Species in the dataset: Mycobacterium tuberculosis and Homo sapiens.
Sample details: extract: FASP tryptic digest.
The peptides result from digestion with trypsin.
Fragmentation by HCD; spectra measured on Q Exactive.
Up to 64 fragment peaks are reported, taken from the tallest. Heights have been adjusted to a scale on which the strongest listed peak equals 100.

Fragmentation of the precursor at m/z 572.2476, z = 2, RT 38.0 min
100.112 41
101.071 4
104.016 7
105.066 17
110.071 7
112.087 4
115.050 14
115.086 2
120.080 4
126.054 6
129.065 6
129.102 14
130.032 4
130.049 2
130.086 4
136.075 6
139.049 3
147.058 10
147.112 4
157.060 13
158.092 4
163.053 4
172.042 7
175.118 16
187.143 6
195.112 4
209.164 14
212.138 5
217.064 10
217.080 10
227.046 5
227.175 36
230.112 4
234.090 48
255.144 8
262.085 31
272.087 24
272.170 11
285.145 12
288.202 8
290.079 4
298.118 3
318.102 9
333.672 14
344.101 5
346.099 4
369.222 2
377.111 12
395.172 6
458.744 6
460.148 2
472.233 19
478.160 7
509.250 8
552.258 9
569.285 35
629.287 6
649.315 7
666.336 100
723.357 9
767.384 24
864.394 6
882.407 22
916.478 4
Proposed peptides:
1. SC[+71.0371]DTPPPCPR (leaning, 75%)
2. something else (doubtful, 25%)
Labelled peaks: 112.087 imm. R-NH3, 158.092 y1-NH3, 175.118 y1, 195.112 internal PP, 217.080 internal DT, 234.090 a2, 255.144 y2-NH3, 262.085 b2, 272.170 y2, 285.145 y5^2, 290.079 internal C[+71.0371]D, 333.672 y6^2, 377.111 b3, 395.172 internal PPPC, 460.148 b4-H2O, 472.233 y4, 478.160 b4, 552.258 y5-NH3, 569.285 y5, 649.315 y6-NH3, 666.336 y6, 767.384 y7, 864.394 y8-H2O, 882.407 y8